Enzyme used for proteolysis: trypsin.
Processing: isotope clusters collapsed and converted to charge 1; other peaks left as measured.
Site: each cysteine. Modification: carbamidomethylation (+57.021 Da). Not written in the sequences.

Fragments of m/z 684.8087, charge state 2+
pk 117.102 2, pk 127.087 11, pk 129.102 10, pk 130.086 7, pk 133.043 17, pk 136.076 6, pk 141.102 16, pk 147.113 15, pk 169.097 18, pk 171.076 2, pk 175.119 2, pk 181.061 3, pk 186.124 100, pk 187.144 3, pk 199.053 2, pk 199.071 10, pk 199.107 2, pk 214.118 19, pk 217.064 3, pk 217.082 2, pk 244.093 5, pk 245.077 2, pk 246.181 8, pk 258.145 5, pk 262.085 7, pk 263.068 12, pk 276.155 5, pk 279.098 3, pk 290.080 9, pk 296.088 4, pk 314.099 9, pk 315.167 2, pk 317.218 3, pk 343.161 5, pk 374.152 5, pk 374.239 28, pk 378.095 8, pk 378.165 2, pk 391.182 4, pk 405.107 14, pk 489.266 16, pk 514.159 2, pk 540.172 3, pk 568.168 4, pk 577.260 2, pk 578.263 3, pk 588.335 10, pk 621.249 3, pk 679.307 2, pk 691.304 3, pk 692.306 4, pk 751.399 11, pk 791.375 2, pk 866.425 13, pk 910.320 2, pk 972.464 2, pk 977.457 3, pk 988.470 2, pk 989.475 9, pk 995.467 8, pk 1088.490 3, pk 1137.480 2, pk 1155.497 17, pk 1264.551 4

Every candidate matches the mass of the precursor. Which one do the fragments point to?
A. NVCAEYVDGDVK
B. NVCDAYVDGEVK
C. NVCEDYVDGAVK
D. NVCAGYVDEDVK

Pick C, NVCEDYVDGAVK. Counting the matched b and y ions gives 7 for A, 7 for B, 12 for C and 7 for D.

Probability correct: 99%
Labelled peaks: 129.102 (y1-H2O+); 130.086 (y1-NH3+); 133.043 (imm(C(cam))); 136.076 (imm(Y)); 147.113 (y1+); 186.124 (a2+); 214.118 (b2+); 217.082 (internal-ED-CO); 244.093 (internal-DGA); 245.077 (internal-ED); 246.181 (y2+); 262.085 (internal-CE-CO); 279.098 (internal-DY); 290.080 (internal-CE); 317.218 (y3+); 343.161 (internal-VDGA); 374.152 (b3+); 374.239 (y4+); 378.165 (internal-DYV); 405.107 (internal-CED); 489.266 (y5+); 568.168 (internal-CEDY); 588.335 (y6+); 751.399 (y7+); 866.425 (y8+); 977.457 (y9-H2O+); 995.467 (y9+); 1137.480 (y10-H2O+); 1155.497 (y10+)